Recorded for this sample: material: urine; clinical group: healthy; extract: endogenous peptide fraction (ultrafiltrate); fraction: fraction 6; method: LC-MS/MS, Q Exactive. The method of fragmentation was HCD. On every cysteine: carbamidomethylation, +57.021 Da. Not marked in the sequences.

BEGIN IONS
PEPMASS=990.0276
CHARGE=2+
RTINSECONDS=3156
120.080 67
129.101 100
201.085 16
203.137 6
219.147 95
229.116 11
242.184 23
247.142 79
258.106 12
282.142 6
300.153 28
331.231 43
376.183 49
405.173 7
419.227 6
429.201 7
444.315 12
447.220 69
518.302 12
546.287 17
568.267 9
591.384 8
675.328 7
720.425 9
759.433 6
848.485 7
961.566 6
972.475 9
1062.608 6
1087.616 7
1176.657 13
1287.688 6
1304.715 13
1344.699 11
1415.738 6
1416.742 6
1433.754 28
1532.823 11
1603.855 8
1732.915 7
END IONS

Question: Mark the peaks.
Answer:
* 203.137 = y2 +LA
* 331.231 = y3 +K
* 444.315 = y4 +L
* 591.384 = y5 +F
* 720.425 = y6 +E
* 848.485 = y7 +Q
* 961.566 = y8 +L
* 1062.608 = y9 +T
* 1176.657 = y10 +N
* 1304.715 = y11 +Q
* 1433.754 = y12 +E
* 1532.823 = y13 +V
* 1603.855 = y14 +A
* 1732.915 = y15 +E
* 247.142 = b2 +FV
* 376.183 = b3 +E
* 447.220 = b4 +A
* 546.287 = b5 +V
* 675.328 = b6 +E
* 1287.688 = y11-NH3
* 1415.738 = y12-H2O
* 1416.742 = y12-NH3
* 219.147 = a2
* 419.227 = a4
* 201.085 = internal EA
* 229.116 = internal VE
* 242.184 = internal LK
* 258.106 = internal EQ
* 282.142 = internal VEA-H2O
* 300.153 = internal VEA
* 405.173 = internal QEF
* 120.080 = imm. F

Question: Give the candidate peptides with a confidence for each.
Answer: FVEAVEQNTLQEFLKLA (99%)